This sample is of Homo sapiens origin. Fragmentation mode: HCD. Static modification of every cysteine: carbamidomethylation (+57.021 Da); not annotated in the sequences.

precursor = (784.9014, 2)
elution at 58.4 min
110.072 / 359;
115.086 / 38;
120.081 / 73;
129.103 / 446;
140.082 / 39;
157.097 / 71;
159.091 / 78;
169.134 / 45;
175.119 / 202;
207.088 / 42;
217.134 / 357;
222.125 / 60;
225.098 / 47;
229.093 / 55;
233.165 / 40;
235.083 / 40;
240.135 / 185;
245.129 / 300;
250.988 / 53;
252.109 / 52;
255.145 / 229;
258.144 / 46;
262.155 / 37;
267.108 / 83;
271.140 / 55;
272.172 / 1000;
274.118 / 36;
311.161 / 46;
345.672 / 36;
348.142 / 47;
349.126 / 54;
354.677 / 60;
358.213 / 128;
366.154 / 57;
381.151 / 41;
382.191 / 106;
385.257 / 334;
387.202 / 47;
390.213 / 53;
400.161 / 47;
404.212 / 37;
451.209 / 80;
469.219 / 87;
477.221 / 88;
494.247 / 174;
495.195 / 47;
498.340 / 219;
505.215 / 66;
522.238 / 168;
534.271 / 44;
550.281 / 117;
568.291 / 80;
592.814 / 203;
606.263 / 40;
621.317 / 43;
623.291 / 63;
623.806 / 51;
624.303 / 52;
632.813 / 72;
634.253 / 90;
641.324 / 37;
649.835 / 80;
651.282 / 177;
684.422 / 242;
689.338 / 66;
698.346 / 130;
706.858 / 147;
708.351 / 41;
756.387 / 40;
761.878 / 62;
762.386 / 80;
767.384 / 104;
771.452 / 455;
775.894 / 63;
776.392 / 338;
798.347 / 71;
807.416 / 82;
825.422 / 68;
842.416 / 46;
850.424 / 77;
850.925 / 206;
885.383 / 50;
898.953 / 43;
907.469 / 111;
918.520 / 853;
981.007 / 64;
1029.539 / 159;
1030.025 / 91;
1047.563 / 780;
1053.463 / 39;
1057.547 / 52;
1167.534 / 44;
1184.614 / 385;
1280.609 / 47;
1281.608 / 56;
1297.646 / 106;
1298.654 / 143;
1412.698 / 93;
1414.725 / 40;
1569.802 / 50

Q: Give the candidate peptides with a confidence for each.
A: GVNNHEFSWLIPR
Confidence: 99%
Also possible: none found

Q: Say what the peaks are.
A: 272.172 y2 | 918.520 y7 | 1047.563 y8 | 771.452 y6 | 129.103 a2 | 1184.614 y9 | 110.072 immonium H | 776.392 precursor-17^2 | 385.257 y3 | 684.422 y5 | 255.145 y2-17 | 498.340 y4 | 592.814 y9^2 | 175.119 y1 | 651.282 b6 | 494.247 a5 | 522.238 b5 | 1029.539 y8-18 | 706.858 y11^2 | 1298.654 y10 | 698.346 y11-17^2 | 1297.646 b11 | 1412.698 y11 | 634.253 b6-17 | 267.108 HE internal | 649.835 y10^2 | 159.091 immonium W | 120.081 immonium F | 798.347 b7 | 157.097 b2 | 505.215 b5-17 | 689.338 b12-17^2 | 623.291 a6 | 775.894 precursor-18^2 | 366.154 NNH internal | 1281.608 b11-17 M+1 | 271.140 b3 | 229.093 NN internal | 252.109 NH internal | 885.383 b8 | 495.195 NNHE internal | 387.202 SWL internal | 1280.609 b11-17 | 1167.534 b10-17 | 534.271 FSWL internal | 381.151 NHE internal | 756.387 y12^2 | 1053.463 b9-18 | 641.324 y10-17^2 | 274.118 SW internal

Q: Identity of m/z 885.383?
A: mz=885.383; ion=b8; description=the first 8 residues (GVNNHEFS), charge 1+

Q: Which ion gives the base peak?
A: m/z 272.172 is labelled y2, which refers to the last 2 residues (PR), charge 1+.

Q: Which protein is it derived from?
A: Carboxylesterase 3 (CES3, Q6UWW8), residues 342 to 354.